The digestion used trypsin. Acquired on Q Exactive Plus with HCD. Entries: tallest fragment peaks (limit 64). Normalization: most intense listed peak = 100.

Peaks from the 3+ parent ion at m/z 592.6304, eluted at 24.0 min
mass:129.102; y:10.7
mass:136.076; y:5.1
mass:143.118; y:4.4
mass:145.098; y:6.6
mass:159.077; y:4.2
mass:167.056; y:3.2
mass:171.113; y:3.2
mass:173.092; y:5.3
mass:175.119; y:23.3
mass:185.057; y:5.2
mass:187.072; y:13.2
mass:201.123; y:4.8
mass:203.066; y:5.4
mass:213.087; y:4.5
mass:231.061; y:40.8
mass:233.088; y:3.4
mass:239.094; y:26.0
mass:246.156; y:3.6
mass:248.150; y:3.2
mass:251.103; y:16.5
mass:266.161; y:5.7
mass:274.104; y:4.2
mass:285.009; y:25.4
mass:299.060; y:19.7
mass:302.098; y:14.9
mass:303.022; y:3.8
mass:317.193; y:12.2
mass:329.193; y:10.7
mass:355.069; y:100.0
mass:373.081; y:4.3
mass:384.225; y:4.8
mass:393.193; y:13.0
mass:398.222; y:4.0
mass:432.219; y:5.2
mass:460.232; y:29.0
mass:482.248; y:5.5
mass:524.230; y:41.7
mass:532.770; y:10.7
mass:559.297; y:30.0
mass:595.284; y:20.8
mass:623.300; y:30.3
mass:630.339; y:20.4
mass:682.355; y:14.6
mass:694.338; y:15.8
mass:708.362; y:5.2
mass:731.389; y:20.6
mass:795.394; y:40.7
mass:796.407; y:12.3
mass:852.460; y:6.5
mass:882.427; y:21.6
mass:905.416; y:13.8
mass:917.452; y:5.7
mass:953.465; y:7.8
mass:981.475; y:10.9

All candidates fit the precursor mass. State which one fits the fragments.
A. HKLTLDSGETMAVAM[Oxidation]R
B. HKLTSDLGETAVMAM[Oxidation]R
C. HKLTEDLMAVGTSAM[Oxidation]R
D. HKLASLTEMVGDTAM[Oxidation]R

Final answer: B, HKLTSDLGETAVMAM[Oxidation]R. b and y ions matched in the spectrum: 7 for A, 10 for B, 3 for C and 3 for D.

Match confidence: probable
Peak annotations:
m/z 175.119: y1
m/z 248.150: b2-H2O
m/z 266.161: b2
m/z 329.193: y3-CH4SO
m/z 393.193: y3
m/z 398.222: b7(2+)
m/z 460.232: y4-CH4SO
m/z 482.248: b9-H2O(2+)
m/z 524.230: y4
m/z 532.770: b10-H2O(2+)
m/z 623.300: y5
m/z 630.339: y6-CH4SO
m/z 682.355: b6
m/z 694.338: y6
m/z 731.389: y7-CH4SO
m/z 795.394: y7
m/z 852.460: b8
m/z 917.452: y9-CH4SO
Probable co-eluting peptide: DDASSLYDAAR [z=2] - b2 231.061, y2 246.156, b3 302.098, y3 317.193, y4 432.219, y5 595.284, y8 882.427, y9 953.465